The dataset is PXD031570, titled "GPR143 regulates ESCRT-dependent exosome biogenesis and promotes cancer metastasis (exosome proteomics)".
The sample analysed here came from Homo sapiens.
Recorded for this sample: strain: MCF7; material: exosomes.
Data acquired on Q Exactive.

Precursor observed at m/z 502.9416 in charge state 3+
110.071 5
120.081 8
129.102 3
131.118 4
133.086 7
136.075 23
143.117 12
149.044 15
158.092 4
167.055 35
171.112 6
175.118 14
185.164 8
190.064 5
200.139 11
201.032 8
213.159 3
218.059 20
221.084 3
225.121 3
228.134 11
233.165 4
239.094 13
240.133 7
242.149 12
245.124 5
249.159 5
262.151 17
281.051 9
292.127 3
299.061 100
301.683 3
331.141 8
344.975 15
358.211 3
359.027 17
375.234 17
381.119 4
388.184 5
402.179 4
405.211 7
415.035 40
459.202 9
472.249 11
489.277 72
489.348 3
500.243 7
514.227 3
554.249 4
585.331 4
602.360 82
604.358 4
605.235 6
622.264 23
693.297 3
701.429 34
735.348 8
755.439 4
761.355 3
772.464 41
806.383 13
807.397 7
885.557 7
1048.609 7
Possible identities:
1. GC[+57.0215]LQYLAVLNLSR 0.99
Chemical formula: C66H111N19O19S
Calculated mass: 1505.8024 Da
Error: +0.4 ppm
Explained intensity: 61%
Backbone bonds with an ion: 11 of 12
From protein: F-actin-uncapping protein LRRC16A (CARMIL1, Q5VZK9)
Taxon: Homo sapiens
Neutral mass: 1505.803 Da
Fragment assignments:
110.071 5 ?
120.081 8 ?
129.102 3 ?
131.118 4 ?
133.086 7 ?
136.075 23 imm(Y)
143.117 12 internal AV-CO
149.044 15 ?
158.092 4 y1-NH3
167.055 35 ?
171.112 6 internal AV
175.118 14 y1
185.164 8 internal VL-CO
190.064 5 a2
200.139 11 internal LN-CO
201.032 8 ?
213.159 3 internal VL
218.059 20 b2
221.084 3 ?
225.121 3 ?
228.134 11 internal LN
233.165 4 ?
239.094 13 ?
240.133 7 ?
242.149 12 internal LQ
245.124 5 y2-NH3
249.159 5 ?
262.151 17 y2
281.051 9 ?
292.127 3 internal QY
299.061 100 ?
301.683 3 y5²⁺
331.141 8 b3
344.975 15 ?
358.211 3 y3-NH3
359.027 17 ?
375.234 17 y3
381.119 4 ?
388.184 5 ?
402.179 4 internal C[+57.0215]LQ
405.211 7 internal LQY
415.035 40 ?
459.202 9 b4
472.249 11 y4-NH3
489.277 72 y4
489.348 3 ?
500.243 7 ?
514.227 3 ?
554.249 4 ?
585.331 4 y5-NH3
602.360 82 y5
604.358 4 ?
605.235 6 b5-NH3
622.264 23 b5
693.297 3 ?
701.429 34 y6
735.348 8 b6
755.439 4 y7-NH3
761.355 3 ?
772.464 41 y7
806.383 13 b7
807.397 7 b7 M+1
885.557 7 y8
1048.609 7 y9